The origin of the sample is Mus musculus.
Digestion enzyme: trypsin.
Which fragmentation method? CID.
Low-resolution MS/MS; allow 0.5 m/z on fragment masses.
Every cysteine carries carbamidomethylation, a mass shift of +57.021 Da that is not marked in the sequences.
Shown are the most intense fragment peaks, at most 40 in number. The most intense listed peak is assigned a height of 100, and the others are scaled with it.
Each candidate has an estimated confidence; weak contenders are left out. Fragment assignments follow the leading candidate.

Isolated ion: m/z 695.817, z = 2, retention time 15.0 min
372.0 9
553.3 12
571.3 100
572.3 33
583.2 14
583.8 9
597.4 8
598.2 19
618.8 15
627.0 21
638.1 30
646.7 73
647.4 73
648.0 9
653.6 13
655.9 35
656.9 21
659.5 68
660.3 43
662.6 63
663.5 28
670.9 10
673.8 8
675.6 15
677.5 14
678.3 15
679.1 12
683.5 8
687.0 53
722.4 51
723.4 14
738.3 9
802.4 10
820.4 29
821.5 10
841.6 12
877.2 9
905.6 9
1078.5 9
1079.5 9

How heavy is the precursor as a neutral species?
1389.619 Da, found by subtracting 1.00728 from the m/z and multiplying the difference by 2.

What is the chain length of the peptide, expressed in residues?
13 residues in total.

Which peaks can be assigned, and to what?
mz,ion
553.3,y5-H2O
571.3,y5
572.3,y5 13C
618.8,y11++ or y12-H3PO4++
646.7,p-H3PO4++
687.0,p-H2O++
722.4,b8-H3PO4
723.4,b8-H3PO4 13C
738.3,y6
802.4,b8-H2O
820.4,b8
821.5,b8 13C
1078.5,y9

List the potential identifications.
GPASPKDS[+79.9663]PPETK, probability 98%

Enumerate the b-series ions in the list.
b8.

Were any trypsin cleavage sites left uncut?
The number of missed sites is 1: after K6.

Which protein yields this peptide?
Myopalladin (Mypn, Q5DTJ9), residues 122 to 134.

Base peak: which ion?
It is y5 at m/z 571.3: the last 5 residues (PPETK), charge 1+.